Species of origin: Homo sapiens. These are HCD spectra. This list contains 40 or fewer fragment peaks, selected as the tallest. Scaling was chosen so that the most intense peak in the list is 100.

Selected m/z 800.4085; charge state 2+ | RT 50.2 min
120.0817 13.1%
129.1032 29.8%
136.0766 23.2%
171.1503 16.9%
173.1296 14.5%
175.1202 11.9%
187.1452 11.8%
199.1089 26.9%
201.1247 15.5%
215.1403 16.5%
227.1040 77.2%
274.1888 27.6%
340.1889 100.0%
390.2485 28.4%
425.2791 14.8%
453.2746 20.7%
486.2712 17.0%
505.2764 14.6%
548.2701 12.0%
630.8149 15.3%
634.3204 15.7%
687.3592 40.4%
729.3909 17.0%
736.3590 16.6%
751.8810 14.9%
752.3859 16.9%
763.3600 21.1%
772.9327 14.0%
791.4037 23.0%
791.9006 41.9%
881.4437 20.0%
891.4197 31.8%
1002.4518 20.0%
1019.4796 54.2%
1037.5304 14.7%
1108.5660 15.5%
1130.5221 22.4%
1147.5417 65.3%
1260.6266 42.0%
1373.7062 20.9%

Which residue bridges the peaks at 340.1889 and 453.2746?
A gap of 113.0857 fits leucine or isoleucine (L/I), residue mass 113.0841.

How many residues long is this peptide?
13 amino acid residues.

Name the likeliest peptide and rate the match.
#1 PELLQQQEEDRSK | almost certain, 99%

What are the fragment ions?
| m/z | ion |
|---|---|
| 129.10 | y1-H2O |
| 199.11 | a2 |
| 227.10 | b2 |
| 340.19 | b3 |
| 390.25 | y3 |
| 425.28 | a4 |
| 453.27 | b4 |
| 505.28 | y4 |
| 630.81 | y10++ |
| 634.32 | y5 |
| 687.36 | y11++ |
| 751.88 | y12++ |
| 752.39 | y12++ isotope |
| 763.36 | y6 |
| 791.40 | p-H2O++ |
| 791.90 | p-NH3++ |
| 891.42 | y7 |
| 1002.45 | y8-NH3 |
| 1019.48 | y8 |
| 1130.52 | y9-NH3 |
| 1147.54 | y9 |
| 1260.63 | y10 |
| 1373.71 | y11 |

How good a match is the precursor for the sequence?
The error is +7.8 ppm relative to the theoretical m/z of 800.4023.

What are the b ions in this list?
b2, b3 and b4.

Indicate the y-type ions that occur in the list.
y3, y4, y5, y6, y7, y8, y9, y10, y11 and y12.